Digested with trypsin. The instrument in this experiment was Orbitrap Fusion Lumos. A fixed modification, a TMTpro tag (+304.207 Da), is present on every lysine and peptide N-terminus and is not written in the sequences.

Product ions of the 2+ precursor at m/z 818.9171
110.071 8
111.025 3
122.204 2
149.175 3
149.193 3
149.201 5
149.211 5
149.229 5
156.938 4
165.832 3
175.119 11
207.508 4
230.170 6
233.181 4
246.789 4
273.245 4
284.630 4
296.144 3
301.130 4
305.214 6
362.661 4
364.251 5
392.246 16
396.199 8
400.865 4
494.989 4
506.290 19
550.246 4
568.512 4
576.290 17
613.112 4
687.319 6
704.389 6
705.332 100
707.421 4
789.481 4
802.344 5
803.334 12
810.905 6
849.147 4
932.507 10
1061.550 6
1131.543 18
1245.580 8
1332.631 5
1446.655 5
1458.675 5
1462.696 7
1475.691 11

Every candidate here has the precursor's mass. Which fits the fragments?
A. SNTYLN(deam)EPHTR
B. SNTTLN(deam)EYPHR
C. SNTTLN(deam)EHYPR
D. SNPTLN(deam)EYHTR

(D)
Series b and y, matched ions: 6 for A, 6 for B, 6 for C and 10 for D.

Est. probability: 99%
Fragment annotation:
y1+	175.119
y4+	576.290
y5+	705.332
y9+	1131.543
y10+	1245.580
b1+	392.246
b2+	506.290
b4+	704.389
b6+	932.507
b7+	1061.550
y3-NH3+	396.199
y5-H2O+	687.319
y6-H2O+	802.344
y6-NH3+	803.334
a1+	364.251
int(YH)	301.130
imm(H)	110.071
whole tag	305.214